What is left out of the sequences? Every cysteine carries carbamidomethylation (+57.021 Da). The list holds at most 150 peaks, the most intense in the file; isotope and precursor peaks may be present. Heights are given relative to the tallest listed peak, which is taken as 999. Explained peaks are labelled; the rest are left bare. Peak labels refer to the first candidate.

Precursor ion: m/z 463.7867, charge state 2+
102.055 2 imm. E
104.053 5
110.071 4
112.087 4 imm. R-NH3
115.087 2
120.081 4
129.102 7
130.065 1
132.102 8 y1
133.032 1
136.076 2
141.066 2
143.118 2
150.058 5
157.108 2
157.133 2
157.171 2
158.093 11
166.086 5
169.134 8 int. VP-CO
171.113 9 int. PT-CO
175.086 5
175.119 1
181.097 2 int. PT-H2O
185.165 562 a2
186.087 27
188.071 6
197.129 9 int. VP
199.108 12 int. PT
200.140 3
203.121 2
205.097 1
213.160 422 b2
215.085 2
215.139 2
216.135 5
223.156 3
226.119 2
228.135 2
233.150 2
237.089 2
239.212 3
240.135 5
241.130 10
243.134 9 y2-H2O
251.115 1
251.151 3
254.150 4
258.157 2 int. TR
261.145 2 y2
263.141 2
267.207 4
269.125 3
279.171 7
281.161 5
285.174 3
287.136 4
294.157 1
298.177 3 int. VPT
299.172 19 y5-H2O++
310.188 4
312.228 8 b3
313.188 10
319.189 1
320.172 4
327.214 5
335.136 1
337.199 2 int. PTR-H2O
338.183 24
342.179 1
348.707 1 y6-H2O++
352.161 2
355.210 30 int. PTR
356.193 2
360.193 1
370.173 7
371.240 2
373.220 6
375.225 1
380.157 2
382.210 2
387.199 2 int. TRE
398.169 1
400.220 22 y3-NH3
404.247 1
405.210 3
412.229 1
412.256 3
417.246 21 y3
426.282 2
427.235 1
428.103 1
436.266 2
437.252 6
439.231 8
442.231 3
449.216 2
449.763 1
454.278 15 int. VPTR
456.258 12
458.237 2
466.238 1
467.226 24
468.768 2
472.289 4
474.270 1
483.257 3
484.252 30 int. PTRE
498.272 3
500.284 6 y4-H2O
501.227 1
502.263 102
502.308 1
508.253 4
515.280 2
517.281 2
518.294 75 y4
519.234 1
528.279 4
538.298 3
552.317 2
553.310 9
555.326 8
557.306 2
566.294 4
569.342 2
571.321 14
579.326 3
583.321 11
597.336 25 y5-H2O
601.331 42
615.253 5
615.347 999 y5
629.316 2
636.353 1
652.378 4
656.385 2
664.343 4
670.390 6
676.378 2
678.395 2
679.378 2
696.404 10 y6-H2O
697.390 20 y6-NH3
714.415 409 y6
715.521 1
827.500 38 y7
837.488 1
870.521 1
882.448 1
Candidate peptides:
#1 VIVPTREL, 75%
#2 VLVPTREL, 25%
Mass alone cannot separate the I and L versions.

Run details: Species of origin: Caenorhabditis elegans. Recorded for this sample: strain: syp-4::ha(ie29); gfp::cosa-1(meIs8); genotype: HA-tagged SYP-4, GFP-tagged COSA-1; material: meiotic nuclei from germline; time: young adult (48 hours after L1); medium: peptone-enriched nematode growth medium with E. coli OP50; treatment: bait: anti-HA antibody (SYP-4::HA); extract: anti-HA immunoprecipitation, in-gel digestion. The protease here was chymotrypsin.